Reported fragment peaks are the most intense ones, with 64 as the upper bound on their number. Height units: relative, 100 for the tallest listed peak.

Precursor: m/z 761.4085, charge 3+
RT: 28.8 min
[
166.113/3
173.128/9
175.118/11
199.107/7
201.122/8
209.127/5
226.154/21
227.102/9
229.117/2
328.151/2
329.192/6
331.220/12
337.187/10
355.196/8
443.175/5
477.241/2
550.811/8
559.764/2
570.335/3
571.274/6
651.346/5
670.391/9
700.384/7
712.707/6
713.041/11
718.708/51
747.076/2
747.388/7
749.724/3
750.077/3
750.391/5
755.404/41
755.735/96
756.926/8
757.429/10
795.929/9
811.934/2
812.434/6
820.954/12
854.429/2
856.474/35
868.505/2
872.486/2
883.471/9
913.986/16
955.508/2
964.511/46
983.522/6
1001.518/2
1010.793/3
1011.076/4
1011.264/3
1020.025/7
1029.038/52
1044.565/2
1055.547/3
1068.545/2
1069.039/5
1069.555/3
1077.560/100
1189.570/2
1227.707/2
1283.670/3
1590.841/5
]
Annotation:
  175.118 y_1
  331.220 y_2
  166.113 y_2++
  550.811 y_9++
  700.384 y_12++
  756.926 y_13++
  820.954 y_14++
  856.474 y_15++
  913.986 y_16++
  964.511 y_17++
  1029.038 y_18++
  1077.560 y_19++
  718.708 y_19+++
  226.154 b_2
  355.196 b_3
  571.274 b_5
  812.434 y_6-NH3
  883.471 y_7-NH3
  1283.670 y_11-NH3
  955.508 y_17-H2O++
  1020.025 y_18-H2O++
  1068.545 y_19-H2O++
  1069.039 y_19-NH3++
  209.127 b_2-NH3
  337.187 b_3-H2O
  755.404 prec-H2O+++
  755.735 prec-NH3+++
  173.128 internal SI-CO
  199.107 internal PE-CO
  201.122 internal SI
  227.102 internal PE
  328.151 internal PET
  443.175 internal PETD
  757.429 y_13++ 13C
Peptide: KPETDAQLVAESIAQQLERR (99%)
Molecular formula: C96H164N30O34
Mass error: +0.5 ppm
Cleavages seen: 11 of 19
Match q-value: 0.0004
Protein: Small ribosomal subunit protein uS3 (rpsC, B8H4E0)
Position in protein: 108-127
Taxon: Caulobacter vibrioides
Observed mass: 2281.204 Da
Order not shown by the fragments: V9-E11, S12-E18

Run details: The sample comes from Caulobacter vibrioides NA1000. The study examines three hipBA toxin-antitoxin modules in Caulobacter crescentus and their role in antibiotic persistence and phosphorylation of aminoacyl-tRNA synthetases. These runs are an initial phosphoproteome of unstressed wild-type NA1000 in exponential growth, analysed as strong cation exchange fractions enriched for phosphopeptides. Sample details: strain: NA1000; material: cells; genotype: wild type; time: exponential phase; medium: PYE; extract: SCX fraction, IMAC phosphopeptide enrichment. The protease used was trypsin. Recorded with HCD fragmentation (instrument: Q Exactive).